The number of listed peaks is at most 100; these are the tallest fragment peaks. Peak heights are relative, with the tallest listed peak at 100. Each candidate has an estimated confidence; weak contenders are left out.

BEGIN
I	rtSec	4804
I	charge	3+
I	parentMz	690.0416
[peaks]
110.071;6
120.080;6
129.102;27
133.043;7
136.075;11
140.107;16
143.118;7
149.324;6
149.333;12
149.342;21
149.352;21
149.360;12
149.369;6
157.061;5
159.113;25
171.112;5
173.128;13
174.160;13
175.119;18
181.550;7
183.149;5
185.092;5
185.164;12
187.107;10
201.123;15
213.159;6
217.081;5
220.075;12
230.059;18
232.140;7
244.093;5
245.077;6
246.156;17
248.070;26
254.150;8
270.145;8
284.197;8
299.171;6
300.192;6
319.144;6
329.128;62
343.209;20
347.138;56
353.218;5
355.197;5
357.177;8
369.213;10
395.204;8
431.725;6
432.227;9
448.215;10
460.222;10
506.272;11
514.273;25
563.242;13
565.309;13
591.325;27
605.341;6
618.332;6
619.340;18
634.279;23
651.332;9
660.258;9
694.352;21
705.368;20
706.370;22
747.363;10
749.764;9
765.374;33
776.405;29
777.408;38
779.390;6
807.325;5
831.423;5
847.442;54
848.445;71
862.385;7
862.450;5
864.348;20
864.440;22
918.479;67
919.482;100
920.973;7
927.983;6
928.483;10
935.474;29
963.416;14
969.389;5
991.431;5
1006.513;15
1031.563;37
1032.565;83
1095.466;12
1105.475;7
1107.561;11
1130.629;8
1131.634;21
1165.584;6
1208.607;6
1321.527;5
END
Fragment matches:
y5: 514.273
y1: 175.119
immonium Y: 136.075
y6: 651.332
b2: 284.197
y10: 1165.584
immonium H: 110.071
y7: 779.390
Likeliest peptide: K(prop)VYNITKWSIQHPGGQR - very weak; else KVYNITK(prop)WSIQHPGGQR - very weak
Same sequence; the site is what is uncertain.
Measured neutral mass: 2067.103 Da

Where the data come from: Organisms in this study: Escherichia coli and Homo sapiens. Sample details: strain: A549; material: cells; treatment: 4% formaldehyde fixation; dose: 1 mM labeling reagent; time: 30 min labeling; medium: Ham's F-12K with 10% FBS. Enzyme: trypsin. Instrument used: Orbitrap Eclipse. Fragmentation used: HCD.